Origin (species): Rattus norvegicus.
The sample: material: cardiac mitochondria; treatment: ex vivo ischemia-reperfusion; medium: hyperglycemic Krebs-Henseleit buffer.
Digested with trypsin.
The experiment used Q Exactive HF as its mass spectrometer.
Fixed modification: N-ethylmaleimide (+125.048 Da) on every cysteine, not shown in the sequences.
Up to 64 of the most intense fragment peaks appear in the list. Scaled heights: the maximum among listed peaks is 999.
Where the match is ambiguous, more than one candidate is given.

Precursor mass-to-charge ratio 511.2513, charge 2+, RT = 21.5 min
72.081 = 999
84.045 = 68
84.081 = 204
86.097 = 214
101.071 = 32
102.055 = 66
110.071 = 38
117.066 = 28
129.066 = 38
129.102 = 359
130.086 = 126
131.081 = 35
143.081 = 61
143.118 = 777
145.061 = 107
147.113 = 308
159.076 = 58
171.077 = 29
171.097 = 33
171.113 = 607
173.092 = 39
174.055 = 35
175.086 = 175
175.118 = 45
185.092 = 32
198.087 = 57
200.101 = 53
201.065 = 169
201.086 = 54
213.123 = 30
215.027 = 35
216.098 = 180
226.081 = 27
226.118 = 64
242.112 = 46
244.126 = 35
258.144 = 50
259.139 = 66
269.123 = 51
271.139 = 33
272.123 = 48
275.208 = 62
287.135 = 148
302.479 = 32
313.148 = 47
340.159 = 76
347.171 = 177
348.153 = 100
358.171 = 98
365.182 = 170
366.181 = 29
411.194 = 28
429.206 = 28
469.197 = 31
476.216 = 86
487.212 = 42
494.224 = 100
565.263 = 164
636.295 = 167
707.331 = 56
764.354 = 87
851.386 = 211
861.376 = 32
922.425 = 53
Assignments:
- Imm-V, 72.08
- Imm-E-H2O, 84.05
- Imm-K-NH3, 84.08
- internal GA-CO, 101.07
- Imm-E, 102.06
- internal SG-CO, 117.07
- internal GA, 129.07
- y(1)-H2O, 129.10
- y(1)-NH3, 130.09
- internal AS-CO, 131.08
- internal AA, 143.08
- a(2), 143.12
- internal SG, 145.06
- y(1), 147.11
- internal AS, 159.08
- b(2), 171.11
- internal AE-CO, 173.09
- internal ASG-H2O, 198.09
- internal GAA, 200.10
- internal AE, 201.09
- internal ASG, 216.10
- b(3), 258.14
- internal GAAA, 271.14
- internal AAE, 272.12
- internal ASGA, 287.14
- y(2)-H2O, 347.17
- y(2)-NH3, 348.15
- y(2), 365.18
- y(3)-H2O, 476.22
- y(3), 494.22
- y(4), 565.26
- y(5), 636.30
- y(6), 707.33
- y(7), 764.35
- y(8), 851.39
- y(9), 922.43
Top hit: VASGAAAEW(diox)K
Match probability: 90%
Modified residues: dioxidation on W9 | Molecular formula: C44H68N12O16 | Calculated mass: 1020.4876 Da | Precursor mass error: +0.4 ppm | Intensity explained: 78% | Bonds covered: 9 of 9 | Source protein: NADH-ubiquinone oxidoreductase 75 kDa subunit, mitochondrial (Ndufs1, Q66HF1) | Position in protein: 502-511 | Order not fixed by the main ion series: none